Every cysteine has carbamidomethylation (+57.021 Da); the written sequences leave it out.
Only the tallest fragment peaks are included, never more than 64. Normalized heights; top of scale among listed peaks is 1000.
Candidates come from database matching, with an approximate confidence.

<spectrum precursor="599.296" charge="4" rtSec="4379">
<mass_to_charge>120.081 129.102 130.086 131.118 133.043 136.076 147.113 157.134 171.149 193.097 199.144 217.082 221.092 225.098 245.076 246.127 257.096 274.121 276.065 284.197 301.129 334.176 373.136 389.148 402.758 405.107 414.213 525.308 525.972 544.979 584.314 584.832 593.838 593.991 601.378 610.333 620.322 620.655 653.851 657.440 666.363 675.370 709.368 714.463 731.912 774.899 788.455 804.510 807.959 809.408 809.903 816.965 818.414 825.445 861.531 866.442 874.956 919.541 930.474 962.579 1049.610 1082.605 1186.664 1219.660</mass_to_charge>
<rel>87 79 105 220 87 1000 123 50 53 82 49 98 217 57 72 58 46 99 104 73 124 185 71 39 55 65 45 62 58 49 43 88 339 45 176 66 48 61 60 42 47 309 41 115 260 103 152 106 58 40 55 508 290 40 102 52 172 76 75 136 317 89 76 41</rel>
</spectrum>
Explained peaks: 147.113 is y1 +K, 657.440 is y6, 804.510 is y7 +F, 402.758 is y7 2+, 919.541 is y8 +D, 1082.605 is y9 +Y, 1219.660 is y10 +H, 610.333 is y10 2+, 653.851 is y11 2+ +S, 774.899 is y13 2+ +NQ, 818.414 is y14 2+ +S, 874.956 is y15 2+ +L, 274.121 is b2 +LC, 389.148 is b3 +D, 129.102 is y1-H2O, 130.086 is y1-NH3, 709.368 is y12-NH3 2+, 809.408 is y14-H2O 2+, 809.903 is y14-NH3 2+, 866.442 is y15-NH3 2+, 930.474 is y16-NH3 2+, 246.127 is a2, 373.136 is int DEQ, 405.107 is int CDE, 120.081 is Imm-F, 133.043 is Imm-C(cam), 136.076 is Imm-Y
Proposed sequence: LCDEQLSNQSHYDFGLRALK
Reliability: 90%
Mods: only the fixed ones
Chemical formula: C103H160N30O34S
Backbone bonds with an ion: 12 of 19
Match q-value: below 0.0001
Organism: Trichoplusia ni
Observed mass: 2393.155 Da
Residues whose order the peaks leave open: L1-C2, E4-Q5, N8-Q9, G15-L19

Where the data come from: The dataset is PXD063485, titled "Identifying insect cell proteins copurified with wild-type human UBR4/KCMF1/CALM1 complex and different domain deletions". This one is from Trichoplusia ni. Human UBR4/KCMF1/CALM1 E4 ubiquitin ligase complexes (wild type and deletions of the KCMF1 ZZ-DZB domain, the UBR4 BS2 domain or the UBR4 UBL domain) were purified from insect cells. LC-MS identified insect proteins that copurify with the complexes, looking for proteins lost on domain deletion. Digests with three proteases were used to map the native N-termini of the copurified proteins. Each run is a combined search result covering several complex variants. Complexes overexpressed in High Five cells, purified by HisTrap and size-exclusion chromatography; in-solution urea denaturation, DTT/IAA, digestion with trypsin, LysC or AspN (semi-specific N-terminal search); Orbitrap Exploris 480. Proteolysis: trypsin. MS/MS on Orbitrap Exploris 480, fragmentation by HCD.